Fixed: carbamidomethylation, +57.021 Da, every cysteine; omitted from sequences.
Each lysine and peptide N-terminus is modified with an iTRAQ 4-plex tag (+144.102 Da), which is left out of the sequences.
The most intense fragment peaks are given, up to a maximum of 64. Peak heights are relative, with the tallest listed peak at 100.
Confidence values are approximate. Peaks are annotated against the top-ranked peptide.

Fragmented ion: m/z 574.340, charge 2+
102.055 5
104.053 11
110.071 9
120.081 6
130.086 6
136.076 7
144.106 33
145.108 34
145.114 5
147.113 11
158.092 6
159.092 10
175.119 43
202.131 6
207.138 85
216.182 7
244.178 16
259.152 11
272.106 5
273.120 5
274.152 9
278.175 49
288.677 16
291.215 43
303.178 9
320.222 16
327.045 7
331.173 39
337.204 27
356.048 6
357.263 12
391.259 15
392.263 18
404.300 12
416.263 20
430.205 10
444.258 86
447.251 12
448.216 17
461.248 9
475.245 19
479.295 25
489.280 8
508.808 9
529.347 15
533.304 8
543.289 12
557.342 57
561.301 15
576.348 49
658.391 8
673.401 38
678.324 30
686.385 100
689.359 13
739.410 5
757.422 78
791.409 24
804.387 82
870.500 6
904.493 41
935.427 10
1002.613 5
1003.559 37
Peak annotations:
y(1) 175.119
y(6) 678.324
y(7) 791.409
y(8) 904.493
b(1) 244.178
b(2) 357.263
y(1)-NH3 158.092
y(2)-NH3 273.120
a(1) 216.182
Imm-M 104.053
tag ion 145.108
First choice: VLIGTMVDR 0.90
Molecular formula: C47[13C]3H90N13[15N]O14S; Monoisotopic mass: 1146.6553 Da; Share of listed intensity explained: 16%; Bonds covered: 4 of 8; Protein: Argininosuccinate lyase (Asl, Q91YI0); Position in protein: 138-146; Organism: Mus musculus; Order not shown by the fragments: G4-D8

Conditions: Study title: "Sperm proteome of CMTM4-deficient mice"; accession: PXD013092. The sample derives from Mus musculus. The sample: material: sperm; itraq mix: Cmtm4 knockout and wild type. enzyme=trypsin. Note that the instrument was Q Exactive.